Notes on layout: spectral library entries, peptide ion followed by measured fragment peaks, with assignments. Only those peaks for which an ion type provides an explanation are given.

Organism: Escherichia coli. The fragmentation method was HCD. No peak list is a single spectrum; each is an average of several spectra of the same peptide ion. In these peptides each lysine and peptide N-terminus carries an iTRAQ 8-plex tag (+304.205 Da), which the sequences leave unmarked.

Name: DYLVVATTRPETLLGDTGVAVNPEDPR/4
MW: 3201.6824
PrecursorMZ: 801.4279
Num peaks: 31
129.103 3 int GV-CO
136.077 2 immonium Y
143.119 5 int VA-CO
157.098 2 int GV
171.114 4 int VA
175.120 14 y1
254.163 2 y2-H2O
255.146 6 y2-NH3
256.094 4 int GDT-H2O
272.173 100 y2
274.104 2 int GDT
307.152 2 y5^2
342.132 5 int PED
420.239 13 b1
555.310 2 a2
583.304 6 b2
613.298 10 y5
662.385 3 b9^2
696.389 10 b3
727.341 9 y6
775.434 2 b11^2
795.458 8 b4
825.959 5 b12^2
882.500 10 b13^2
894.526 3 b5
897.447 7 y8
939.042 6 b14^2
967.555 2 b15^2
1025.069 6 b16^2
1095.098 2 b18-H2O^2
1104.103 9 b18^2
Confidence in the match: confident, 99%